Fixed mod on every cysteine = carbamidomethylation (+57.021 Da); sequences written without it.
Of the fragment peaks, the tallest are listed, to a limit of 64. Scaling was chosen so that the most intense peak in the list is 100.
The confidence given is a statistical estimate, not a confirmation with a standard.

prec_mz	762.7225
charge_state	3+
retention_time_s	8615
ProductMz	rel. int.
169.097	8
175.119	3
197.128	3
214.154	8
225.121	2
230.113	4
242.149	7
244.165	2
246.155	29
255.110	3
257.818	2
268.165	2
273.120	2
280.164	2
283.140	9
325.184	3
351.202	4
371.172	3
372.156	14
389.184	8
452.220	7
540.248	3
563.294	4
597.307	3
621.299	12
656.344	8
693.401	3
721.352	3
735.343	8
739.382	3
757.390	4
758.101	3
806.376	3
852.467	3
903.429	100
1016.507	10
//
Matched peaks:
  169.097 internal PA
  175.119 y1
  214.154 a2
  225.121 b2-17
  230.113 internal TQ
  242.149 b2
  246.155 y2
  255.110 internal GNT-18
  268.165 internal PAV
  273.120 internal GNT
  283.140 internal PAN
  325.184 b3-64
  371.172 b3-18
  372.156 b3-17
  389.184 b3
  452.220 y8(2+)
  540.248 b5-17
  621.299 y5
  656.344 b6
  735.343 y6
  739.382 b7-18
  757.390 b7
  806.376 y7
  852.467 b8-18
  903.429 y8
  1016.507 y9
First choice: QLM[+15.9949]PAVTIGNTQIPANPYDAR
Confidence: 99%
Mods: oxidation on M3 | Monoisotopic mass: 2285.1474 Da | Precursor error: -0.8 ppm | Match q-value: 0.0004 | Measured neutral mass: 2285.146 Da

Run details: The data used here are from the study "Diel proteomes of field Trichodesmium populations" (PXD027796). Sample conditions: organism: Trichodesmium; material: colonies of mixed morphology; setting: open ocean surface, subtropical Atlantic; extract: SDS protein extract, tryptic digest. Protein digestion was performed with trypsin. What were the spectra measured on? Q Exactive HF.